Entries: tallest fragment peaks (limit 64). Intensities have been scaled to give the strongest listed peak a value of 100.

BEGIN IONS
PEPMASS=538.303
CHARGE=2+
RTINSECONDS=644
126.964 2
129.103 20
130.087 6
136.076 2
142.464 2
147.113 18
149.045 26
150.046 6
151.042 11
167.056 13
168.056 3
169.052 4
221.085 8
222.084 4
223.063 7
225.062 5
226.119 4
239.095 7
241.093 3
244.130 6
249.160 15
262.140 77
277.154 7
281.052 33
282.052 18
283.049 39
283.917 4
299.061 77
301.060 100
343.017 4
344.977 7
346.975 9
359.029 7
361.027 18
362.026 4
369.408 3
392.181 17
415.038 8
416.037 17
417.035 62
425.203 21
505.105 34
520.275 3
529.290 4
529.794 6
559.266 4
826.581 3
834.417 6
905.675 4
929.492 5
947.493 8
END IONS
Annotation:
  147.11 y1+
  262.14 y2+
  834.42 y7+
  947.49 y8+
  929.49 b8+
  129.10 y1-H2O+
  130.09 y1-NH3+
  244.13 y2-H2O+
  529.29 precursor-H2O++
  529.79 precursor-NH3++
Peptide: KLESEKVDK - very high, 98%
Elemental formula: C46H82N12O17; Matched intensity: 20%; Cleavages seen: 4 of 8; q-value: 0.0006; Source protein: Acyl protein synthase/acyl-CoA reductase RfbN (VC_0251, Q9KV99); Location: 240-248; Observed mass: 1074.591 Da

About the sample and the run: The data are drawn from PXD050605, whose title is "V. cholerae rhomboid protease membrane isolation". This sample is of Vibrio cholerae O1 biovar El Tor str. N16961 origin. The peptides come from proteins digested with trypsin. Instrument: Orbitrap Fusion Lumos.